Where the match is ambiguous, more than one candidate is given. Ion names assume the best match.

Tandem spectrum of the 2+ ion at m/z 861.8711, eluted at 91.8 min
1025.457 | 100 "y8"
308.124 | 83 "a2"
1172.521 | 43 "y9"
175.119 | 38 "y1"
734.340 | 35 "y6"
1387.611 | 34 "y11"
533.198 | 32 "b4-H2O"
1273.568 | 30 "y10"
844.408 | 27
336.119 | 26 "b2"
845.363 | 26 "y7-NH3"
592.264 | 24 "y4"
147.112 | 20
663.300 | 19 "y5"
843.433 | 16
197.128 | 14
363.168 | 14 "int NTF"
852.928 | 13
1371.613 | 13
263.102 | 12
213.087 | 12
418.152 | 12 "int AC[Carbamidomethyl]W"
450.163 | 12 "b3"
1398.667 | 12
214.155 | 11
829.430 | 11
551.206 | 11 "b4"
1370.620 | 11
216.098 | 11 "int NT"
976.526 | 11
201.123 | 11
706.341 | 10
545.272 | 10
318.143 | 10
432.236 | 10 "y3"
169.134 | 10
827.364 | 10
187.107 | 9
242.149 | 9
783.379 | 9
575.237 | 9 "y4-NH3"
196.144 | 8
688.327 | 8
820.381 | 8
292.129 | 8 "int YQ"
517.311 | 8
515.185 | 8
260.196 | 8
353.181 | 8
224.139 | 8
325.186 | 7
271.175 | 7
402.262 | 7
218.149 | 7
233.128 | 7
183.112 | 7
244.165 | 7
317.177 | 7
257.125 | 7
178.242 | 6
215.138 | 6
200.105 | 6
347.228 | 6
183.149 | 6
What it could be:
1. [Carbamidomethyl]-DYNTFYQAAC[Carbamidomethyl]WAR [0.60]
2. D[Carbamidomethyl]YNTFYQAAC[Carbamidomethyl]WAR [0.10]
3. another sequence or form [0.30]
Same sequence; the site is what is uncertain.
Measured neutral mass: 1721.728 Da

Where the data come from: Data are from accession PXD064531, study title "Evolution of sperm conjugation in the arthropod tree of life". Sample conditions: organism: Cuerna striata; material: spermatostyles (pooled from several males); extract: SDS-PAGE gel slice, in-gel tryptic digest; fraction: gel slice 2. The digesting enzyme was trypsin. Instrument used: Orbitrap Fusion Lumos.